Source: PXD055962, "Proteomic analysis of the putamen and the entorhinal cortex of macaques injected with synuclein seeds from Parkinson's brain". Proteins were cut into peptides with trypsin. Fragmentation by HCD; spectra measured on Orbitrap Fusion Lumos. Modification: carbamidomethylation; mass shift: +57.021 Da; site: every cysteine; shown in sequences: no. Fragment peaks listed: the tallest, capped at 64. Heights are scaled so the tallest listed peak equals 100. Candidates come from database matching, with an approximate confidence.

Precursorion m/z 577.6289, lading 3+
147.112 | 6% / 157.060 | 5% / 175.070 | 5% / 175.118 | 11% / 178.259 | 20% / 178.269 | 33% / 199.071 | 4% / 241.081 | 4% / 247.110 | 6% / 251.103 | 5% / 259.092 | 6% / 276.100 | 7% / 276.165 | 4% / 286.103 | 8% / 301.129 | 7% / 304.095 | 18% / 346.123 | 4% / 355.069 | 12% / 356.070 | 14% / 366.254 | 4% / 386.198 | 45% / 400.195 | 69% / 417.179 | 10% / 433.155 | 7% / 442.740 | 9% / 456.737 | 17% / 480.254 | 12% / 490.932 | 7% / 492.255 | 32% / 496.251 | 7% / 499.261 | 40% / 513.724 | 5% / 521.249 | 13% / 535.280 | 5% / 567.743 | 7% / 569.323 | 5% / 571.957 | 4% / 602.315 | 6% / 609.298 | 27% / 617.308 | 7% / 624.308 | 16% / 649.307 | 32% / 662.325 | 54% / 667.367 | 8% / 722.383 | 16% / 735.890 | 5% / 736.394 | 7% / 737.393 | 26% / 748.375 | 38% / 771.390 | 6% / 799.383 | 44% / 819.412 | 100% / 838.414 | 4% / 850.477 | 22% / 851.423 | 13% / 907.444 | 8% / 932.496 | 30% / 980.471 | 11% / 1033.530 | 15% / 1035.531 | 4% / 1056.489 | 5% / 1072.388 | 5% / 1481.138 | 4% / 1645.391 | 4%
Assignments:
- y1 +R, 175.12
- y2 +T, 276.17
- y4 +NM, 521.25
- y5 +Q, 649.31
- y6 +V, 748.38
- y7 +A, 819.41
- y8 +I, 932.50
- y9 2+ +H, 535.28
- b4, 499.26
- b5 +Y, 662.33
- b6 +H, 799.38
- b6 2+, 400.20
- b7 2+ +I, 456.74
- b8 2+ +A, 492.26
- a6, 771.39
- parent-NH3 3+, 571.96
- internal-YH, 301.13
Top candidate: NRLDYHIAVQNMTR
Estimated confidence: 99%
Theoretical neutral mass: 1729.8682 Da | Precursor mass error: -1.9 ppm | Share of listed intensity explained: 51% | Bonds covered: 9 of 13 | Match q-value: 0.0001 | Order not fixed by the main ion series: N1-D4, N11-M12
Apparently also in the isolation window: SSEEIESAFR, charge 2, m/z 577.77; its peaks: b2 175.07, b4 433.16, y4 480.25, y5 609.30, y6 722.38, y7 851.42, y8 980.47